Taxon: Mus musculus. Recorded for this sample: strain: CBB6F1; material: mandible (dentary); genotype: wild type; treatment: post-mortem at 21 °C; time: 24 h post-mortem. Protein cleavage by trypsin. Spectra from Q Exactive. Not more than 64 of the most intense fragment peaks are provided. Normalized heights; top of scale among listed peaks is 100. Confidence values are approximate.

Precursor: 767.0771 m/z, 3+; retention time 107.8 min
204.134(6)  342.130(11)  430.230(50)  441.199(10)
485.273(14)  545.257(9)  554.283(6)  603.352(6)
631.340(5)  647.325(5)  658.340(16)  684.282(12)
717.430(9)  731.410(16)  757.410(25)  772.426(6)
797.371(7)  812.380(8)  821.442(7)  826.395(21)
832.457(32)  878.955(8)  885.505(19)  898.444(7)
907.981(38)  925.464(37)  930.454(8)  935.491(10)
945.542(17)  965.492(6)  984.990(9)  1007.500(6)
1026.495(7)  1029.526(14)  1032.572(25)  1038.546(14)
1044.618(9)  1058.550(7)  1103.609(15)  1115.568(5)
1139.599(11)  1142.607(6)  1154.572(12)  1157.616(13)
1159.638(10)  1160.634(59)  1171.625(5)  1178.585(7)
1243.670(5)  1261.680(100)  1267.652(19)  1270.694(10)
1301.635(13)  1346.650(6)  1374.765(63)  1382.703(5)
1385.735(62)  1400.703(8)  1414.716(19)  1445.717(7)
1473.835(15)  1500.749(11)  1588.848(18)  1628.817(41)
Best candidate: LKGADPEDVITGAFKVLDPEGK (confidence 99%)
Molecular formula: C103H167N25O34
Precursor mass error: -0.5 ppm
Intensity explained: 62%
Identified fragments: {"204.134": "y2", "342.130": "int DPE", "430.230": "y4", "441.199": "int PEDV", "485.273": "b5", "545.257": "y5", "554.283": "int PEDVI", "631.340": "y12^2", "658.340": "y6", "757.410": "y7", "821.442": "b16^2", "826.395": "b8", "885.505": "y8", "907.981": "y17^2", "925.464": "b9", "965.492": "y18^2", "1029.526": "y20^2", "1032.572": "y9", "1038.546": "b10", "1103.609": "y10", "1139.599": "b11", "1160.634": "y11", "1243.670": "y12-H2O", "1261.680": "y12", "1267.652": "b13", "1374.765": "y13", "1414.716": "b14", "1473.835": "y14", "1588.848": "y15"}